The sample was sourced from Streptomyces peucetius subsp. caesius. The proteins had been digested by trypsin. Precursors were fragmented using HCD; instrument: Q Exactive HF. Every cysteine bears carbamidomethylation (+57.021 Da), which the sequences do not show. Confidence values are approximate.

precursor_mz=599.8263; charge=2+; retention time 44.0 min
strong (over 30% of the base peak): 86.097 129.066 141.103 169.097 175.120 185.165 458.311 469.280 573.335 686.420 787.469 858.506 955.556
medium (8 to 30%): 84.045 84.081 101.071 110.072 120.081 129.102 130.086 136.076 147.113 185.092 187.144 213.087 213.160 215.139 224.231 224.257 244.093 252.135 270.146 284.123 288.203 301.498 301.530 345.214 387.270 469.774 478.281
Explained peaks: y1 175.120 | y2 288.203 | y3 387.270 | y4 458.311 | y5 573.335 | y6 686.420 | y7 787.469 | y8 858.506 | y9 955.556 | y9++ 478.281 | b2 129.066 | b3 244.093 | y9-H2O++ 469.280 | y9-NH3++ 469.774 | a2 101.071 | internal PA-CO 141.103 | internal PA 169.097 | internal DP-CO 185.092 | internal VL-CO 185.165 | internal TI-CO 187.144 | internal DP 213.087 | internal VL 213.160 | internal TI 215.139 | internal PAT-H2O 252.135 | internal PAT 270.146 | internal ADP 284.123 | imm(L/I) 86.097
Interpretation: GADPATIDAVLR (prob. 99%)
Modified residues: none; Formula: C51H87N15O18; Monoisotopic mass: 1197.6354 Da; Intensity explained: 82%; Bond coverage: 10 of 11; Protein match: 3-hydroxyacyl-CoA dehydrogenase (OGH68_18865, A0ABY6I9E0)